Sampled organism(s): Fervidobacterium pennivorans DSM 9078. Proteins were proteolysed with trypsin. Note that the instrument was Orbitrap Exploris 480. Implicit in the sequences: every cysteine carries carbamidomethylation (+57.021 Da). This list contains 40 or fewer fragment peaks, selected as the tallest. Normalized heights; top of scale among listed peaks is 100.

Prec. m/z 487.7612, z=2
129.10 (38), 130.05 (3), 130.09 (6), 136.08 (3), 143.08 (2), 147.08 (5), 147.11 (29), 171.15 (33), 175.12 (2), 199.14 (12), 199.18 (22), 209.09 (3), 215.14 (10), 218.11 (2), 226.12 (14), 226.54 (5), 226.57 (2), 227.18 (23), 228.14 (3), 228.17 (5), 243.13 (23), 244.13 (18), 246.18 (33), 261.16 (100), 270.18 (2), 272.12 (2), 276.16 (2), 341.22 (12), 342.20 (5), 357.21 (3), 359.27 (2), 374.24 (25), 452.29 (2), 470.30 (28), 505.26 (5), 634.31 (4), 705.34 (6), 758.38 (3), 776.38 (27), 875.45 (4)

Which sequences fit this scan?
  VVAAETQEK, confident

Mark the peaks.
129.10 = y1-H2O | 130.09 = y1-NH3 | 147.11 = y1 | 171.15 = a2 | 199.14 = b2 | 244.13 = y4-H2O++ | 270.18 = b3 | 272.12 = internal AAE | 276.16 = y2 | 341.22 = b4 | 505.26 = y4 | 634.31 = y5 | 705.34 = y6 | 758.38 = y7-H2O | 776.38 = y7 | 875.45 = y8

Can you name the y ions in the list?
y1, y2, y4, y5, y6, y7 and y8.

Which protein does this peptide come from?
ABC-type sugar transport system, periplasmic component (Ferpe_0452, H9UAP9), residues 421 to 429.

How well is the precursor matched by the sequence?
Calculated m/z 487.7613 implies an error of -0.2 ppm.

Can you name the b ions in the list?
b2, b3 and b4.